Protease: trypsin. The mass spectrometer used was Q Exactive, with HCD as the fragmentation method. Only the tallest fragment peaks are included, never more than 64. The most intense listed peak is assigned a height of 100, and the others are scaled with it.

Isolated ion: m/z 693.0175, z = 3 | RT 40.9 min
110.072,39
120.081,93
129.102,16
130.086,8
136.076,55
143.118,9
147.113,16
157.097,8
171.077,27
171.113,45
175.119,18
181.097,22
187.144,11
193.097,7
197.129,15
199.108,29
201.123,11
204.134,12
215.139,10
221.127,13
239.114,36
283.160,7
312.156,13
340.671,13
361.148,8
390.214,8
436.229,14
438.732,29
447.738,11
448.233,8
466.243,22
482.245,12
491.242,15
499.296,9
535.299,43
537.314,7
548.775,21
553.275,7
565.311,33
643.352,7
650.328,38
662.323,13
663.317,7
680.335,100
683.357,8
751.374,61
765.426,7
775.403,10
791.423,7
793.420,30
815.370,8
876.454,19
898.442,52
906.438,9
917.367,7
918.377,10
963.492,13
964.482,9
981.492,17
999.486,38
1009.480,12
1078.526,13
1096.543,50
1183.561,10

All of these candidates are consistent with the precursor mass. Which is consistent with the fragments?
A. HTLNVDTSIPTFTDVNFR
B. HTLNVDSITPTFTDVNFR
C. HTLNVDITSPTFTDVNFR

Candidate C, HTLNVDITSPTFTDVNFR. Ion matches (b and y): 16 for A, 16 for B and 18 for C.

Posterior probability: 99%
Ion assignments:
680.335 b6+
120.081 imm F
751.374 y6+
898.442 y7+
1096.543 y9+
171.113 internal PT-CO
535.299 y4+
110.072 imm H
650.328 y5+
999.486 y8+
239.114 b2+
565.311 b5+
793.420 b7+
438.732 b8-H2O++
199.108 internal PT
466.243 b4+
181.097 internal PT-H2O
548.775 y9++
876.454 b8-H2O+
175.119 y1+
981.492 b9+
491.242 y8-H2O++
197.129 internal TL-H2O
436.229 y3+
1078.526 y9-H2O+
340.671 b6++
662.323 b6-H2O+
963.492 b9-H2O+
482.245 b9-H2O++
447.738 b8++
187.144 internal TL-CO
775.403 b7-H2O+
215.139 internal TL
964.482 b9-NH3+
448.233 b4-H2O+
537.314 a5+
765.426 a7+
283.160 b5++